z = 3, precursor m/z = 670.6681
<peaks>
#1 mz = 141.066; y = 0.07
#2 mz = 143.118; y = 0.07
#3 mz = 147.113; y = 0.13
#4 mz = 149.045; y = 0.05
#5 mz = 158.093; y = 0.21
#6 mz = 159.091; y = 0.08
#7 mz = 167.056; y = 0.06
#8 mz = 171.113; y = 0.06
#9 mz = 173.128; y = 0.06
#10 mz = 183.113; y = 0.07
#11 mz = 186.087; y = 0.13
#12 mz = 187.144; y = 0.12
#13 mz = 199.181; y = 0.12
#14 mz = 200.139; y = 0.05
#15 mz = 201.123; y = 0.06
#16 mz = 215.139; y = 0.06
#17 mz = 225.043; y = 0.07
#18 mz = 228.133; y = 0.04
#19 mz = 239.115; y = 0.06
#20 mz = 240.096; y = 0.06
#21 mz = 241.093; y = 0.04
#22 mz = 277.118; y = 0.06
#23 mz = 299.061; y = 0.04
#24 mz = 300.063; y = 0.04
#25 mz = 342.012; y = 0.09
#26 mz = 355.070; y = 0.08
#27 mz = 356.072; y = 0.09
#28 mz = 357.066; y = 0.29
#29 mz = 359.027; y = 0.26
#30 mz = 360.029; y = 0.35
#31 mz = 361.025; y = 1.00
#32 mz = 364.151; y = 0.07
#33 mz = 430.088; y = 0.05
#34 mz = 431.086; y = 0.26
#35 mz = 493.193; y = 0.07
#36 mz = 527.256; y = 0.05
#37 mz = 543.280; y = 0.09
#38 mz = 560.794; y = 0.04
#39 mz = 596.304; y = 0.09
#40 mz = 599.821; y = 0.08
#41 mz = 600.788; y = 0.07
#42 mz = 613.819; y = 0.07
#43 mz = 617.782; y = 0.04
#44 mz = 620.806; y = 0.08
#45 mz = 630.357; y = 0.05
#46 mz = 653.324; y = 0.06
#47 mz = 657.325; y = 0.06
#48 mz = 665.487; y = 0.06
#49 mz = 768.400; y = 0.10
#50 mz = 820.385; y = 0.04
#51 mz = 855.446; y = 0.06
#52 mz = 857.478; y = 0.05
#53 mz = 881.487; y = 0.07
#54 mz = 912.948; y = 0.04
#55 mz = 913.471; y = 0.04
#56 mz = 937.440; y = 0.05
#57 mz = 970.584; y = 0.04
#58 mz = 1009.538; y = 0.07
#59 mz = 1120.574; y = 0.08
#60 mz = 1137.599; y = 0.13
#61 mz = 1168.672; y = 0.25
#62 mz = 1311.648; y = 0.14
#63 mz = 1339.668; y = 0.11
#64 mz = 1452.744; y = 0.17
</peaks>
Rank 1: NADGSISEVQQLIQHEGKG
Estimated probability: 90%
Modified residues: none
Chemical formula: C83H136N26O32
Theoretical neutral mass: 2008.9814 Da
Precursor error: +0.5 ppm
Backbone bonds with an ion: 8 of 18
Source protein: 6-phosphogluconolactonase (SAMN05444388_105195, A0A1M5P155)
Taxon: Flavobacterium johnsoniae
Measured neutral mass: 2008.982 Da
Termini: one end was not made by the enzyme
Residues the ladder does not order: N1-A2, G4-I6, S7-V9, I13-Q14, H15-G19
Peaks accounted for: y5+ 527.256, y7+ 768.400, y8+ 881.487, y9+ 1009.538, y10+ 1137.599, y13+ 1452.744, y16++ 855.446, y17++ 912.948, b2+ 186.087, y10-NH3+ 1120.574, y10-NH3++ 560.794, a2+ 158.093

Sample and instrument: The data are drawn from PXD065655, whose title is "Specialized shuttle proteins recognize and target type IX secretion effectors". This one is from Flavobacterium johnsoniae. The sample: strain: CJ1827 (streptomycin-resistant derivative of ATCC 17061); material: cell lysate; medium: Casitone Yeast Extract (CYE); extract: anti-GFP co-immunoprecipitation after DSSO cross-linking. Peptides were generated by digestion with trypsin. Spectra from Q Exactive Plus. The software merged each recognised isotope cluster into one peak at charge 1.